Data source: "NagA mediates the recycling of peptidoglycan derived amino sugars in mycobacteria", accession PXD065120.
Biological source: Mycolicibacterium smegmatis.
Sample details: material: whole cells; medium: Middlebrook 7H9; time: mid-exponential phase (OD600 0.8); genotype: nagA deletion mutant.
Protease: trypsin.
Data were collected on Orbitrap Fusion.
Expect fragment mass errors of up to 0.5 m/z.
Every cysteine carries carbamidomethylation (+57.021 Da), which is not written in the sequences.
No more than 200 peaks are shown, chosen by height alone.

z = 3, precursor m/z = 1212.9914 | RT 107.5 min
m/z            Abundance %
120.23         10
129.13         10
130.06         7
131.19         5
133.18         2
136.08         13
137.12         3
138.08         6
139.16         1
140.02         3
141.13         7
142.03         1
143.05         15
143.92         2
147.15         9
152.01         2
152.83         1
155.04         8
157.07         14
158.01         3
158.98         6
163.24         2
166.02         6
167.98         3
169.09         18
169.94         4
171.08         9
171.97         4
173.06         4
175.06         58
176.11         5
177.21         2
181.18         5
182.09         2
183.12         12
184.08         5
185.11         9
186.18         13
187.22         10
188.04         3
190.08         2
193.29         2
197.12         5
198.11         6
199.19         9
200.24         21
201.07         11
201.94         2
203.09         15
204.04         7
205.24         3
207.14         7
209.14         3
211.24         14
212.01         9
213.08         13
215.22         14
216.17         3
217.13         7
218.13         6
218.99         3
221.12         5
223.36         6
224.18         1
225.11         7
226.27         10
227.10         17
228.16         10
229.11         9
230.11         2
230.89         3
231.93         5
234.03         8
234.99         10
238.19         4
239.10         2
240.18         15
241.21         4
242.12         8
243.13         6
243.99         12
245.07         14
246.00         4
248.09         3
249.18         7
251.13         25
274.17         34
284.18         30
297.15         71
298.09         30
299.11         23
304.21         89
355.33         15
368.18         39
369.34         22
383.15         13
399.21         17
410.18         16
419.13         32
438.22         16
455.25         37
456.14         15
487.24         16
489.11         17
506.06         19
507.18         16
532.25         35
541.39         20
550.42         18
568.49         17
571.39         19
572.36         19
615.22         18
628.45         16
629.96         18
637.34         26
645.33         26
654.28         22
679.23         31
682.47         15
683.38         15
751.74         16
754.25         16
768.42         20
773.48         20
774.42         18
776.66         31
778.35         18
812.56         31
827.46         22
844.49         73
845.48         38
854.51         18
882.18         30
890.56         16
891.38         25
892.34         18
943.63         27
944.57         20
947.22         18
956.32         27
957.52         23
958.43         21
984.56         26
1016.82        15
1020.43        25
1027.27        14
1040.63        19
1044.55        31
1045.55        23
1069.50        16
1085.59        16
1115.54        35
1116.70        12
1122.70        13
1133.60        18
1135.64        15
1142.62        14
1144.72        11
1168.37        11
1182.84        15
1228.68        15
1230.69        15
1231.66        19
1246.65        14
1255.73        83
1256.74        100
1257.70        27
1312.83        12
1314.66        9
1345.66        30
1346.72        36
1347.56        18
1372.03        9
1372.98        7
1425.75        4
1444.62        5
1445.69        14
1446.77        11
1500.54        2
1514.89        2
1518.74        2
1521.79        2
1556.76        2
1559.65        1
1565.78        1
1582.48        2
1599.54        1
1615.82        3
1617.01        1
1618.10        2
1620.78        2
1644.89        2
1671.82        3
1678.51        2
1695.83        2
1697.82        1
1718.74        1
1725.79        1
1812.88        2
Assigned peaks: {"304.21": "y2", "1255.73": "b12", "844.49": "y7 or b8", "175.06": "y1", "532.25": "y4", "1115.54": "y10", "419.13": "y3", "776.66": "b15++", "1044.55": "y9", "1345.66": "y12", "943.63": "y8", "645.33": "y5", "251.13": "b2", "1045.55": "y9 isotope", "827.46": "b8-NH3 or y7-NH3", "944.57": "y8 isotope", "773.48": "y6", "1040.63": "b21++", "1085.59": "b10", "1230.69": "y11", "1142.62": "b11", "157.07": "y1-H2O", "1116.70": "y10 isotope", "1444.62": "y13"}
Possible sequences:
1) LHPLPQGTLQGIPAQASSLLGLVDDATVAQIIDER	very high
Modified residues: none
Molecular formula: C160H266N44O52
Calculated mass: 3635.9523 Da
Matched intensity: 26%
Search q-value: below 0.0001
Protein: Coproporphyrinogen III oxidase (hemY, I7FCD0)
Residues: 97-131
Taxon: Mycolicibacterium smegmatis
Neutral mass: 3635.952 Da
Order not shown by the fragments: L1-H2, P3-Q10, P13-Q15, A16-G21, V28-A29